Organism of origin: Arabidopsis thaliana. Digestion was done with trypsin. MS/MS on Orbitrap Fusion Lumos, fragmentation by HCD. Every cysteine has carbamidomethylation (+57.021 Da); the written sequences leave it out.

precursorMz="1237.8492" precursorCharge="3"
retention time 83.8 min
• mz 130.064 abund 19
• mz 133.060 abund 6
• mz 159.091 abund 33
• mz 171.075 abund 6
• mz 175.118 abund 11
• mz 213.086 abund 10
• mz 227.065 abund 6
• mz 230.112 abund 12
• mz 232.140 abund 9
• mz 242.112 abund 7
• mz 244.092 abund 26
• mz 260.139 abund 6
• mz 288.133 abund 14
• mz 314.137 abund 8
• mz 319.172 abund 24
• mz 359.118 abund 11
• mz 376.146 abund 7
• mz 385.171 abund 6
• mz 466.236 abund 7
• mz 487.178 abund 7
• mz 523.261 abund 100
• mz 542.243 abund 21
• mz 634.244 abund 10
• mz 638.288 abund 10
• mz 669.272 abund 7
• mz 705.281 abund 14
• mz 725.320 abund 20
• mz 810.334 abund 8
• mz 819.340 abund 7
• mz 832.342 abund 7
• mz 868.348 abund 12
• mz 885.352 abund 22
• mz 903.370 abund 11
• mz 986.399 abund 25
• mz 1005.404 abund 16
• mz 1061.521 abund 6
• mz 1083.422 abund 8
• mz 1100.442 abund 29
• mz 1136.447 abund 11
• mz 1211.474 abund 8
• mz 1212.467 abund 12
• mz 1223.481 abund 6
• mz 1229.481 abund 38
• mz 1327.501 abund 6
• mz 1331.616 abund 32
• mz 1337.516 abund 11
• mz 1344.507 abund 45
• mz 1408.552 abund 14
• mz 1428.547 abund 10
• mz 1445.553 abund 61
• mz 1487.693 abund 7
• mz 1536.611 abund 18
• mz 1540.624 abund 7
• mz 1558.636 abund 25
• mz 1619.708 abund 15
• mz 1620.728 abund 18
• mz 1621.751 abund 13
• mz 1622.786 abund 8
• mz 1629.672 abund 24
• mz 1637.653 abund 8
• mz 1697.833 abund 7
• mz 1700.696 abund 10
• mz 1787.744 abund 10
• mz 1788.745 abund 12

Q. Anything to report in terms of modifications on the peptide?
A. Nope.

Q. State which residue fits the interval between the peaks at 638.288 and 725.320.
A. gap=87.032; residue=serine (S); residue mass=87.032

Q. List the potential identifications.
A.
1) DQDQFAYHMSNAQTWTSAALTDENTCSDGFSGR (very high)

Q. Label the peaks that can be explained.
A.
* 523.261 = y5
* 1445.553 = y13
* 1344.507 = y12
* 1229.481 = y11
* 159.091 = imm(W)
* 1100.442 = y10
* 244.092 = b2
* 1558.636 = y14
* 986.399 = y9
* 319.172 = y3
* 1629.672 = y15
* 885.352 = y8
* 725.320 = y7
* 1536.611 = b13
* 1005.404 = b8
* 1408.552 = b12
* 288.133 = int. TW
* 705.281 = b6
* 230.112 = int. QT
* 1212.467 = y11-18 13C
* 1788.745 = y17 13C
* 868.348 = b7
* 1337.516 = b11
* 1136.447 = b9
* 903.370 = b15-18^2
* 359.118 = b3
* 175.118 = y1
* 638.288 = y6
* 1787.744 = y17
* 634.244 = b5
* 232.140 = y2
* 1637.653 = b14
* 1211.474 = y11-18
* 810.334 = b14-18^2
* 1083.422 = y10-17
* 487.178 = b4
* 819.340 = b14^2
* 1540.624 = y14-18
* 466.236 = y4
* 260.139 = int. TW-28
* 227.065 = b2-17
* 1223.481 = b10

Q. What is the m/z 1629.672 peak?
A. The peak at m/z 1629.672 is y15: the last 15 residues (ALTDENTCSDGFSGR), charge 1+.

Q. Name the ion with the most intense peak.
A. m/z 523.261 corresponds to y5, i.e. the last 5 residues (GFSGR), charge 1+.

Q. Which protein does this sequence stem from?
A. Ripening-related protein-like (Q8L8T0), residues 135 to 167; number of other genes with the same peptide: 2.

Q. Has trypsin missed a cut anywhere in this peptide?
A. Missed cleavages: none.